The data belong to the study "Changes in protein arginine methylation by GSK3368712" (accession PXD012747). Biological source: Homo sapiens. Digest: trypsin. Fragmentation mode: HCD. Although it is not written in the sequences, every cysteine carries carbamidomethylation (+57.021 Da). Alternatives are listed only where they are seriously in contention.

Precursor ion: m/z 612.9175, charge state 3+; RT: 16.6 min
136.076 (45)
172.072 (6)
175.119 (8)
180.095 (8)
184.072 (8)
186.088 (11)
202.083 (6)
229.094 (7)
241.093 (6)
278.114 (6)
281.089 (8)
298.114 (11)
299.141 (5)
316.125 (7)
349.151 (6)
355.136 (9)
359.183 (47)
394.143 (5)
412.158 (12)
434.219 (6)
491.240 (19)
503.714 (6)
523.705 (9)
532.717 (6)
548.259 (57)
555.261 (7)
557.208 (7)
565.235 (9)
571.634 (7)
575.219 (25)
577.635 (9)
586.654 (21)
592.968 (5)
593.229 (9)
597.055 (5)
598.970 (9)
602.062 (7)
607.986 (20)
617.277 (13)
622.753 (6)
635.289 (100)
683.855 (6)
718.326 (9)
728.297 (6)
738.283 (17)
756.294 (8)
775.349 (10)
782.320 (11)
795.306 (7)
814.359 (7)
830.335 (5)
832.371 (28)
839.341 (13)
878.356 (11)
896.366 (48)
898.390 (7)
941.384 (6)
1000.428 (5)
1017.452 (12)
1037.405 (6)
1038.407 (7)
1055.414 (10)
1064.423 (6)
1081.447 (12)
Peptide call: GGGGSGGYYGQGGM[Oxidation]SGGGW[Oxidation]R
How sure: 0.70
Fragment matches: 635.289 is y6; 548.259 is y5; 896.366 is y9; 359.183 is y2-H2O; 136.076 is imm(Y); 832.371 is y9-CH4SO; 575.219 is b8-H2O; 491.240 is y4; 738.283 is b9-H2O; 617.277 is y6-H2O; 839.341 is y8; 1081.447 is y11; 412.158 is b7-H2O; 1017.452 is y11-CH4SO; 878.356 is y9-H2O; 298.114 is b5-H2O; 186.088 is int. GQ; 782.320 is y7; 775.349 is y8-CH4SO; 1055.414 is b13; 355.136 is b6-H2O; 565.235 is a8; 593.229 is b8; 718.326 is y7-CH4SO; 184.072 is int. GGS-H2O; 756.294 is b9; 175.119 is y1; 229.094 is b4; 795.306 is b10-H2O; 1038.407 is b13-NH3; 316.125 is b5; 172.072 is b3; 202.083 is int. GGS; 349.151 is int. YGQ; 503.714 is y10-H2O++; 1037.405 is b13-H2O; 278.114 is int. GGY; 434.219 is y3; 622.753 is y12++; 1064.423 is y11-NH3; 728.297 is a9; 532.717 is y11-NH3++; 941.384 is b11